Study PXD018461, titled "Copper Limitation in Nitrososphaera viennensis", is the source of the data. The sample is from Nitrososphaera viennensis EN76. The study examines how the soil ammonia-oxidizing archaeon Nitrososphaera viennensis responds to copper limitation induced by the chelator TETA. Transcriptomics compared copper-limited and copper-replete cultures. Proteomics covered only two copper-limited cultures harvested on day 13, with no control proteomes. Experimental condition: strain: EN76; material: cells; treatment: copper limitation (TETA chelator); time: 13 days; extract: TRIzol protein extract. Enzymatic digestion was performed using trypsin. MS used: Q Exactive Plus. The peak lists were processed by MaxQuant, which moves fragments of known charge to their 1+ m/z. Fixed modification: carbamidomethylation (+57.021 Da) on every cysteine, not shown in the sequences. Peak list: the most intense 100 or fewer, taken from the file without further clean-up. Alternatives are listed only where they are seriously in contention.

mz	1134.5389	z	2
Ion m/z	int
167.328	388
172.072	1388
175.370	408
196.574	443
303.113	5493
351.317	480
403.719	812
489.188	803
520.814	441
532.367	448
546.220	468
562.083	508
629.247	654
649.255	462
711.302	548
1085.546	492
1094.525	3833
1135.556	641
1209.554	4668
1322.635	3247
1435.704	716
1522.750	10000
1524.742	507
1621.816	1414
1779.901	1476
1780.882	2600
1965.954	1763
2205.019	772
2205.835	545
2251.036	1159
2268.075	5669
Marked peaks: 1522.75 y14, 2268.08 p, 303.11 b3, 1209.55 y11, 1094.53 y10, 1322.64 y12, 1965.95 y18, 1779.90 y17, 1621.82 y15, 172.07 b2, 489.19 b4, 1435.70 y13, 629.25 b6-18, 546.22 b5
What it could be:
  NGMWGTVSLIDENGSFRGEAK (99%)
Elemental formula: C97H150N28O33S; Mass error: -0.4 ppm; Cleavages seen: 10 of 20; Protein match: Uncharacterized protein (NVIE_004700, A0A060HM62); Protein positions: 10-30; Protein's organism: Nitrososphaera viennensis; Order not fixed by the main ion series: N1-G2, E12-K21